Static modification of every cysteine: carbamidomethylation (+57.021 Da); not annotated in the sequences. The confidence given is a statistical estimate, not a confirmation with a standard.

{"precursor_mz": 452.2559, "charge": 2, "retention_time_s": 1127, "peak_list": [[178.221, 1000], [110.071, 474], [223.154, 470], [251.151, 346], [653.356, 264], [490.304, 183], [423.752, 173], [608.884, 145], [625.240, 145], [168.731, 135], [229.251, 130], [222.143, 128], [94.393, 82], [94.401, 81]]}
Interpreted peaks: 490.30 [y4] | 653.36 [y5] | 251.15 [b2] | 223.15 [a2] | 110.07 [imm H]
Hits:
- HLYKTNK (prob. 90%)
Mods: none; Formula: C41H66N12O11; Precursor mass error: -0.2 ppm; Matched intensity: 46%; Backbone bonds with an ion: 2 of 6; Protein match: BRCA1-associated protein (BRAP, Q7Z569); Protein positions: 143-149; Taxon: Homo sapiens

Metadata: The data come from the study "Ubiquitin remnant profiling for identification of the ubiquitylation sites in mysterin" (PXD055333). This one is from Homo sapiens. Recorded for this sample: strain: HEK293T; material: cells; genotype: mysterin RING finger mutant (H4014N) overexpression; extract: K-ε-GG ubiquitin remnant peptide enrichment. Enzyme: trypsin. Acquisition: HCD on Orbitrap Fusion Lumos.